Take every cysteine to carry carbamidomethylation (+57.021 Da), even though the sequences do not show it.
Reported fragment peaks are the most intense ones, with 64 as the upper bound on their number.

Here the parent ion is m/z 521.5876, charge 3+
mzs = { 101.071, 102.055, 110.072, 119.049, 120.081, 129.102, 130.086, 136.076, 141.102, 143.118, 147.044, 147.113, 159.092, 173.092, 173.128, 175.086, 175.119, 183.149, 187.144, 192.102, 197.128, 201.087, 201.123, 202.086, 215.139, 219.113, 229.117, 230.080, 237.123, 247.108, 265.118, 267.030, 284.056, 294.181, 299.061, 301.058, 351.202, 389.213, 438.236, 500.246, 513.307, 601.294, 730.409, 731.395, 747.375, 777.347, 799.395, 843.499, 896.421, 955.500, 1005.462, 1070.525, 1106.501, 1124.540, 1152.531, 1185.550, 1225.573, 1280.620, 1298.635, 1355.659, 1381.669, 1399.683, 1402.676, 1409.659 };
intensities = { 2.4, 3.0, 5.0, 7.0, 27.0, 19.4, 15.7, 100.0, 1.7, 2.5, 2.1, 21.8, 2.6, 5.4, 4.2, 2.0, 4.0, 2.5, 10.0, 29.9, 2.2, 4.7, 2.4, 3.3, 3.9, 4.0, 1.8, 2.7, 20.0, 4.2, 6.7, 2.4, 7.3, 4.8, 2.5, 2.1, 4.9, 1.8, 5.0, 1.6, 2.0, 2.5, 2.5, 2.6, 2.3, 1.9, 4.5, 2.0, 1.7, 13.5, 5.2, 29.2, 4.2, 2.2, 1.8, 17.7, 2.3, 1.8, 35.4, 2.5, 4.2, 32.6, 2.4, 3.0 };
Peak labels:
| m/z | ion |
|---|---|
| 120.081 | F immonium |
| 129.102 | y1-18 |
| 130.086 | y1-17 |
| 136.076 | Y immonium |
| 147.113 | y1 |
| 187.144 | internal TL-28 |
| 197.128 | internal TL-18 |
| 201.123 | internal LD-28 |
| 215.139 | internal TL |
| 229.117 | internal LD |
| 237.123 | a2 |
| 247.108 | b2-18 |
| 265.118 | b2 |
| 294.181 | y2 |
| 351.202 | y3 |
| 438.236 | y4 |
| 500.246 | internal LDDR |
| 601.294 | y5 |
| 799.395 | y7 |
| 955.500 | y8 |
| 1070.525 | y9 |
| 1185.550 | y10 |
| 1280.620 | y11-18 |
| 1298.635 | y11 |
| 1381.669 | y12-18 |
| 1399.683 | y12 |
Rank 1: YTLDDRPTYSGFK (0.99)
Mods: none
Theoretical neutral mass: 1561.7413 Da
Bond coverage: 11 of 12
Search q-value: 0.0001
Organism: Danio rerio
Measured neutral mass: 1561.741 Da
Residues the ladder does not order: P7-T8

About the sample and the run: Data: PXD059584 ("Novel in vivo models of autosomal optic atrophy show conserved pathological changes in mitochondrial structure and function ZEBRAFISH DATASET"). The material is from Danio rerio. Sample conditions: material: larval heads. Enzyme: trypsin. Data were collected on Q Exactive. Fragment peaks have been charge-reduced to 1+ wherever their charge could be determined.